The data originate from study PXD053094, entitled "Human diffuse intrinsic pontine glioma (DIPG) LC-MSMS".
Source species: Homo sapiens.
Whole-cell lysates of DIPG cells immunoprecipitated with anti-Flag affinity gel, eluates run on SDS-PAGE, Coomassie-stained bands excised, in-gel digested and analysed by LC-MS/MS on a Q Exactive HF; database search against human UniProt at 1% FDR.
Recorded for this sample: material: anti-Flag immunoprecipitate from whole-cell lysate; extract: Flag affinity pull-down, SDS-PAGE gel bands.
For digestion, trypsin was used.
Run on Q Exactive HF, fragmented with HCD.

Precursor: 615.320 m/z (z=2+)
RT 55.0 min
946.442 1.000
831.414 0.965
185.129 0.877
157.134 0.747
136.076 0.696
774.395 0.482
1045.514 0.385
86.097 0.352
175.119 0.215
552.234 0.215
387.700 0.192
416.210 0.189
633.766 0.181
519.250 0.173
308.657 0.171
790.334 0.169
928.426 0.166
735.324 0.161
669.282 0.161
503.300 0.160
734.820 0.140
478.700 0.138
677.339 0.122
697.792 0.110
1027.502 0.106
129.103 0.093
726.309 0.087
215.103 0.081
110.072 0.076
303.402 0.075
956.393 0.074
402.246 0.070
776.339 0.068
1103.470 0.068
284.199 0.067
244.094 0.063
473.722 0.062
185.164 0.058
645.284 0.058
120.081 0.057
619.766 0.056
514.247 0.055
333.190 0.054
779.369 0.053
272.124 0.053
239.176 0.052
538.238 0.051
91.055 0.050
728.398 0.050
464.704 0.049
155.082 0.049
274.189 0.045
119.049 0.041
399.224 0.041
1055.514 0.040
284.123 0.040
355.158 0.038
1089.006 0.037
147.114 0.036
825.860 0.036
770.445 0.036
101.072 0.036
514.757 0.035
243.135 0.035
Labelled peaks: 175.119 [y1] | 274.189 [y2] | 402.246 [y3] | 503.300 [y4] | 677.339 [y5] | 774.395 [y6] | 387.700 [y6^2] | 831.414 [y7] | 416.210 [y7^2] | 946.442 [y8] | 473.722 [y8^2] | 1045.514 [y9] | 185.129 [b2] | 284.199 [b3] | 399.224 [b4] | 1055.514 [b10] | 928.426 [y8-H2O] | 1027.502 [y9-H2O] | 514.247 [y9-H2O^2] | 157.134 [a2] | 155.082 [internal-GP] | 215.103 [internal-VD] | 272.124 [internal-VDG] | 86.097 [immonium L/I] | 101.072 [immonium Q]
Ranking: {"ALVDGPC[Propionamide]TQVR": "99%"}
Chemical formula: C51H88N16O17S
Theoretical neutral mass: 1228.6234 Da
Explained intensity: 63%
Bond coverage: 9 of 10
From protein: Large ribosomal subunit protein eL14 (RPL14, P50914)
Organism: Homo sapiens